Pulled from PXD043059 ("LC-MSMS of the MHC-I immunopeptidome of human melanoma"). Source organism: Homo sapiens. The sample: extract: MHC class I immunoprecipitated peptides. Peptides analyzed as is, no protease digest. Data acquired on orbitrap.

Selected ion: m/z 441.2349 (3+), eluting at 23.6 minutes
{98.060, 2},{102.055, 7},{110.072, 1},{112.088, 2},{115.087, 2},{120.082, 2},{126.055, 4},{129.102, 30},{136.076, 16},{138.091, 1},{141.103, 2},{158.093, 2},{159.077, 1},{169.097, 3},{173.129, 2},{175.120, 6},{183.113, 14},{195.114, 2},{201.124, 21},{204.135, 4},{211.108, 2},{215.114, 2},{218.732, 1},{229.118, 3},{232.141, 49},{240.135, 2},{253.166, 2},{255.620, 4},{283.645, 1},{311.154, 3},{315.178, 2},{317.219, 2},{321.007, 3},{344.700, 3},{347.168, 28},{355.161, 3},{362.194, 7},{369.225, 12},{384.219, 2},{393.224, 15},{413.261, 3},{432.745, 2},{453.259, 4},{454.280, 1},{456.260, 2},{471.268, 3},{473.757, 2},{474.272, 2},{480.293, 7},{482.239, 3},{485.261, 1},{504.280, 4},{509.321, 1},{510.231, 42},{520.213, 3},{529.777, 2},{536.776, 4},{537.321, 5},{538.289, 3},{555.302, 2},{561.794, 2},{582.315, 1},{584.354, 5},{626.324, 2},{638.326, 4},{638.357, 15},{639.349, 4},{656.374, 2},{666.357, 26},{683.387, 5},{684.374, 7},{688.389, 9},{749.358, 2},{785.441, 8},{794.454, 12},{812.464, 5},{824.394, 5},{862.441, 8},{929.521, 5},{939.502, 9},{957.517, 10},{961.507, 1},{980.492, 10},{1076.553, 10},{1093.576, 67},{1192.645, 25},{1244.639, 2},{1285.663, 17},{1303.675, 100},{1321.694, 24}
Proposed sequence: EVIRGEKYDGR (0.99)
PTMs: none
Monoisotopic mass: 1320.6786 Da
Precursor error: +3.2 ppm
Intensity explained: 54%
Cleavages seen: 9 of 10
Taxon: Homo sapiens
Residues whose order the peaks leave open: G5-E6
Explained peaks: 102.055 -> a1; 112.088 -> Imm-R-NH3; 136.076 -> Imm-Y; 158.093 -> y1-NH3; 175.120 -> y1; 201.124 -> a2; 211.108 -> b2-H2O; 215.114 -> y2-NH3; 229.118 -> b2; 232.141 -> y2; 255.620 -> y4++; 311.154 -> y5-NH3++; 347.168 -> y3; 456.260 -> internal-IRGE; 471.268 -> internal-RGEK; 480.293 -> b4-H2O; 482.239 -> y8-NH3++; 510.231 -> y4; 536.776 -> b9-H2O++; 638.326 -> y5; 656.374 -> a6; 666.357 -> b6-H2O; 684.374 -> b6; 749.358 -> y6-H2O; 794.454 -> b7-H2O; 812.464 -> b7; 824.394 -> y7; 957.517 -> b8-H2O; 980.492 -> y8; 1076.553 -> y9-NH3; 1093.576 -> y9; 1192.645 -> y10; 1321.694 -> parent